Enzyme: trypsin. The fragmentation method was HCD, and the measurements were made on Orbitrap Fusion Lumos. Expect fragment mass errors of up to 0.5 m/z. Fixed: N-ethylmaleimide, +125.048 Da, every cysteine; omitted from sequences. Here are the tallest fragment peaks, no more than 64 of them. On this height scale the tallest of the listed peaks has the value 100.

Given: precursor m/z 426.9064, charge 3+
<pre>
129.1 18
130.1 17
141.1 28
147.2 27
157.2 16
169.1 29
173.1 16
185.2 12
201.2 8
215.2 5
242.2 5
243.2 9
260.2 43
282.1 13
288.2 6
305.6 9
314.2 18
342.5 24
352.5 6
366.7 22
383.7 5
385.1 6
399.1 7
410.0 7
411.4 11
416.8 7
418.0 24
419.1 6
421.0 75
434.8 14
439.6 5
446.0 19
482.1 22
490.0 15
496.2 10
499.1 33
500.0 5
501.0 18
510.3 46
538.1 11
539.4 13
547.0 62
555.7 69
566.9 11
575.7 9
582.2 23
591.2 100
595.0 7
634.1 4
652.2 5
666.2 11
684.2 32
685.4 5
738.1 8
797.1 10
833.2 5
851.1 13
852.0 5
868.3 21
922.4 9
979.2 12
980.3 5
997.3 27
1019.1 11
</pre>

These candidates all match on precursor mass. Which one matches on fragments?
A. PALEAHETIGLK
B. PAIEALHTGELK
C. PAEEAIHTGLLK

Answer: B (PAIEALHTGELK). Compare the matched b and y ions: 18 for A, 25 for B and 9 for C.

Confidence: secure
Peaks accounted for:
mz,ion
169.1,b_2
260.2,y_2
282.1,b_3
342.5,y_6^2
366.7,b_7^2
399.1,y_7^2
421.0,p-H2O^3
434.8,y_8^2
446.0,y_4 or b_9^2
482.1,b_5
499.1,y_9^2
510.3,b_10^2
547.0,y_5
555.7,y_10^2
566.9,b_11^2
591.2,y_11^2
595.0,b_6
684.2,y_6
797.1,y_7
833.2,b_8
868.3,y_8
997.3,y_9